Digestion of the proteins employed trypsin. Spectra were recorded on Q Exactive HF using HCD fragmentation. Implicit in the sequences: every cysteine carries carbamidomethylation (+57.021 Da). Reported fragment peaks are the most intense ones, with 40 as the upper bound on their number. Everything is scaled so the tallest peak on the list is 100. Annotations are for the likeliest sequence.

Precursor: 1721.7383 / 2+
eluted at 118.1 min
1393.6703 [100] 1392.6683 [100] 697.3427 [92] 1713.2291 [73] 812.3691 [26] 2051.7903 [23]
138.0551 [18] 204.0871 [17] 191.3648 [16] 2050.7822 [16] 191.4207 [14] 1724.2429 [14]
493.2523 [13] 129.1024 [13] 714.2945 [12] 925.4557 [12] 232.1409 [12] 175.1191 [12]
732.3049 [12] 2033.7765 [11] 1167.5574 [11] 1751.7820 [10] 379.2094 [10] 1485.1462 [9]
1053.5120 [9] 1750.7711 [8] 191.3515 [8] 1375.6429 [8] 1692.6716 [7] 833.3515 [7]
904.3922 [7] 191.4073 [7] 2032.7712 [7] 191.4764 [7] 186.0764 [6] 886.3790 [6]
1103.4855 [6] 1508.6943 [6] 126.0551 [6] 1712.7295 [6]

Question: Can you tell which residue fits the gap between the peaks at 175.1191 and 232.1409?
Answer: A difference of 57.0218 is observed; it matches glycine (G), residue mass 57.0215.

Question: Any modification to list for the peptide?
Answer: None.

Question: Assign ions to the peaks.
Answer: 175.1191 is y1 +R | 232.1409 is y2 +G | 379.2094 is y3 +F | 493.2523 is y4 +N | 697.3427 is y6 +GF | 812.3691 is y7 +D | 925.4557 is y8 +I | 1053.5120 is y9 +Q | 1167.5574 is y10 +N | 1392.6683 is y12 +PQ | 1750.7711 is y15 +END | 732.3049 is b6 | 833.3515 is b7 +T | 904.3922 is b8 +A | 1103.4855 is b10 +AQ | 1692.6716 is b15 | 2050.7822 is b18 +END | 1375.6429 is y12-NH3 | 714.2945 is b6-H2O | 886.3790 is b8-H2O | 2032.7712 is b18-H2O | 2033.7765 is b18-NH3 | 1712.7295 is precursor-H2O++ | 1393.6703 is y12 iso1 | 1751.7820 is y15 iso1 | 2051.7903 is b18 iso1

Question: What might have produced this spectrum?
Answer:
1. ETEDKETAAQSEEEDENDPQNQIDGFNFGR | 99%

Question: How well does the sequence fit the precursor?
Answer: By calculation the m/z is 1721.7249, which means an error of +7.8 ppm.

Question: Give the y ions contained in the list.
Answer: y1, y2, y3, y4, y6, y7, y8, y9, y10, y12 and y15.